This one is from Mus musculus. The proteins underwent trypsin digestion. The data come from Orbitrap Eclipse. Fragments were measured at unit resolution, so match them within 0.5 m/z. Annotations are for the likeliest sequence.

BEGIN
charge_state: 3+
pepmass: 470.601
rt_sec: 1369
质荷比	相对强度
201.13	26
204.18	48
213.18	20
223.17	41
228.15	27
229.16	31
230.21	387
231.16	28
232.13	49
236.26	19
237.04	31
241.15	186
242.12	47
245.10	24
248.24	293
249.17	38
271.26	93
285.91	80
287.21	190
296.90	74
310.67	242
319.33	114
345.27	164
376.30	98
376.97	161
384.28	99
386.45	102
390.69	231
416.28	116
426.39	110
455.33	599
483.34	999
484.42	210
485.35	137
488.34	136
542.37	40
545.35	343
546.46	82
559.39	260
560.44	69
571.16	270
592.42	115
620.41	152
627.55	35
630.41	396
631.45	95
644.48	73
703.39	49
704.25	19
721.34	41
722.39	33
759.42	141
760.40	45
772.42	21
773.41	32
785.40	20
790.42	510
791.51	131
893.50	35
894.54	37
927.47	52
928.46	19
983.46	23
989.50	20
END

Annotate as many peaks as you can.
201.13 is y3++ +ILR, 488.34 is y4 +S, 559.39 is y5 +A, 630.41 is y6 +A, 790.42 is y7 +C(cam), 927.47 is y8 +H, 287.21 is b1 +(tmt)-G, 384.28 is b2 +P, 483.34 is b3 +V, 620.41 is b4 +H, 310.67 is b4++, 390.69 is b5++ +C(cam), 426.39 is b6++ +A, 542.37 is y5-NH3, 772.42 is y7-H2O, 773.41 is y7-NH3, 455.33 is a3, 592.42 is a4, 271.26 is y5-H2O++ or y2-NH3, 484.42 is b3 isotope, 560.44 is y5 isotope, 631.45 is y6 isotope, 791.51 is y7 isotope, 928.46 is y8 isotope

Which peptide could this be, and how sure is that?
(tmt)-GPVHC(cam)AASILR (prob. 99%)

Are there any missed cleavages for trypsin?
No.

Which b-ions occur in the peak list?
b1, b2, b3, b4, b5 and b6.